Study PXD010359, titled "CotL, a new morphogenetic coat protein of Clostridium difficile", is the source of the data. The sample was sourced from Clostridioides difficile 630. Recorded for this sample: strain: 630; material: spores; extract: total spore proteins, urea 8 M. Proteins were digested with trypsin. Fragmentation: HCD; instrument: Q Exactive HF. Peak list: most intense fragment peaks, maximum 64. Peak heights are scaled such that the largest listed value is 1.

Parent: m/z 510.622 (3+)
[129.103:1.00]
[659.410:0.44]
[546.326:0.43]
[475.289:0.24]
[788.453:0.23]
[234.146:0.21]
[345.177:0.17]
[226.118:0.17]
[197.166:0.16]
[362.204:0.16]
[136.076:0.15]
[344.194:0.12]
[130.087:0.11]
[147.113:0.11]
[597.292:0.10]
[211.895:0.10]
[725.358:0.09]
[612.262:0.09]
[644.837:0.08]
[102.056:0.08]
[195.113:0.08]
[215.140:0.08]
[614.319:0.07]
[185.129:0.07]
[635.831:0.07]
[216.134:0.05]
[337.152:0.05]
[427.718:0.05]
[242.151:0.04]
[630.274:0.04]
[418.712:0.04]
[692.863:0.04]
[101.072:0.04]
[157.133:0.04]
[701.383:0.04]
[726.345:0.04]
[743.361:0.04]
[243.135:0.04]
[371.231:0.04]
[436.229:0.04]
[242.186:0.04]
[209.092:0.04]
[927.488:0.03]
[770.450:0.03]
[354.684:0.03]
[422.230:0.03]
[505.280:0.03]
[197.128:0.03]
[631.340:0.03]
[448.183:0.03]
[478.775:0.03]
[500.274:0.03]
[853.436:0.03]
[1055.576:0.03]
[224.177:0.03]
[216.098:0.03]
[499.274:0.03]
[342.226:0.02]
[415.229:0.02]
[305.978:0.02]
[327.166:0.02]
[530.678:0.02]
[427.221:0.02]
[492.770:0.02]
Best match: KIEENKEIAIQSK (prob. 0.99)
PTMs: none; Elemental formula: C66H116N18O23; Intensity explained: 75%; Backbone bonds with an ion: 12 of 12; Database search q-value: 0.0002; Protein: DNA polymerase I (polA, Q18AY7); Measured neutral mass: 1528.844 Da; Stretches of unproven order: none
Annotated peaks: 147.113: y1 +K, 234.146: y2 +S, 362.204: y3 +Q, 475.289: y4 +I, 546.326: y5 +A, 659.410: y6 +I, 788.453: y7 +E, 644.837: y11++, 701.383: y12++ +I, 242.186: b2 +KI, 371.231: b3 +E, 500.274: b4 +E, 614.319: b5 +N, 436.229: b7++ +KE, 492.770: b8++ +I, 1055.576: b9 +A, 129.103: y1-H2O, 130.087: y1-NH3, 216.134: y2-H2O, 344.194: y3-H2O, 345.177: y3-NH3, 770.450: y7-H2O, 635.831: y11-H2O++, 692.863: y12-NH3++, 224.177: b2-H2O, 597.292: b5-NH3, 853.436: b7-H2O, 427.221: b7-H2O++, 427.718: b7-NH3++, 157.133: int(IA-CO), 185.129: int(IA), 215.140: int(IE-CO), 216.098: int(QS), 242.151: int(IQ), 243.135: int(IE), 101.072: imm(Q), 102.056: imm(E)